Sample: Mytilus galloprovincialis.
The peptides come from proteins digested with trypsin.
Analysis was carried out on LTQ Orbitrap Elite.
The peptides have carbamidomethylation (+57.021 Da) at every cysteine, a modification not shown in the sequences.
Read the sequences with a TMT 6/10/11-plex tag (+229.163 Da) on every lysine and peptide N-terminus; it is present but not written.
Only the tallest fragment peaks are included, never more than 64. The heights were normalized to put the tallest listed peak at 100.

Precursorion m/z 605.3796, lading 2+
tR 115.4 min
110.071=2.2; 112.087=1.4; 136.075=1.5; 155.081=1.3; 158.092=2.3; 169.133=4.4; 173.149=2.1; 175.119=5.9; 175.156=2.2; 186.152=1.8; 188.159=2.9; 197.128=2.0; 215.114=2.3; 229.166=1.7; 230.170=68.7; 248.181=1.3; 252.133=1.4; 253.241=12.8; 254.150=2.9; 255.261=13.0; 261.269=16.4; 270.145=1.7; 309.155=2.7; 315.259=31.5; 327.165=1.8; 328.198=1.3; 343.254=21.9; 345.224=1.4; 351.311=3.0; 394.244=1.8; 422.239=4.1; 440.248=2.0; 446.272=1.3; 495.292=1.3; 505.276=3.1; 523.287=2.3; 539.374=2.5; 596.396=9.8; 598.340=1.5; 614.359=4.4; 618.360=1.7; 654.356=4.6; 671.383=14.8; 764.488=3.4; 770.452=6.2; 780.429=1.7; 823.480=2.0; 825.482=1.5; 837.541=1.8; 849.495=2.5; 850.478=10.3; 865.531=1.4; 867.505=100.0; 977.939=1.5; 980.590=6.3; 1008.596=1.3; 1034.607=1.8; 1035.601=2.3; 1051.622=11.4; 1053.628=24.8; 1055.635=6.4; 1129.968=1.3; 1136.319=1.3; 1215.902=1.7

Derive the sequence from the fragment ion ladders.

Precursor at m/z 605.3796 and 2+, hence neutral mass 1208.745 Da.

y series | from C-terminus | start H2O + H+ (19.018):
y1 175.119: +156.101 = R
y3 345.224: +170.105 = a gap that fits A + V, or G + L/I (order open)
y4 446.272: +101.048 = T
y6 614.359: +168.087 = a gap that fits A + P (order open)
y7 671.383: +57.024 = G
y8 770.452: +99.069 = V
y9 867.505: +97.053 = P
The gap from the last y ion to the whole peptide (MH+) is 342.25, which corresponds to L/I with the terminal +229.16

b series from the N-terminal end, starting value H+ (1.007):
b1 343.254: +342.247 = L/I with the terminal +229.16
b3 539.374: +196.120 = a gap that fits P + V (order open)
b4 596.396: +57.022 = G
b6 764.488: +168.092 = a gap that fits A + P (order open)
b7 865.531: +101.043 = T
Difference between MH+ less water and the last b ion: 326.21 = an unassigned stretch

The steps fix LPVG<gap 168.092>T<gap 170.105>R, where a mass stands for residues that they leave open. L = Leu or Ile.

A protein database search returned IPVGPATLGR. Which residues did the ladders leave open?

168.092 = PA (calculated 168.090)
170.105 = LG (calculated 170.106)
Total: 1208.744 Da calculated, 1208.745 Da from the precursor.

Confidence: almost certain, 99%
Matched peaks:
y1 175.119
y3 345.224
y4 446.272
y6 614.359
y7 671.383
y8 770.452
y9 867.505
b1 343.254
b3 539.374
b4 596.396
b6 764.488
b7 865.531
y1-NH3 158.092
y2-NH3 215.114
y3-NH3 328.198
y7-NH3 654.356
y9-H2O 849.495
y9-NH3 850.478
a1 315.259
a7 837.541
GP internal 155.081
PV-CO internal 169.133
PV internal 197.128
PAT-H2O internal 252.133
PVG internal 254.150
PAT internal 270.145
GPAT internal 327.165
PVGPA internal 422.239
PATLG internal 440.248
PVGPAT internal 523.287
Imm-R-NH3 112.087
cleaved tag 230.170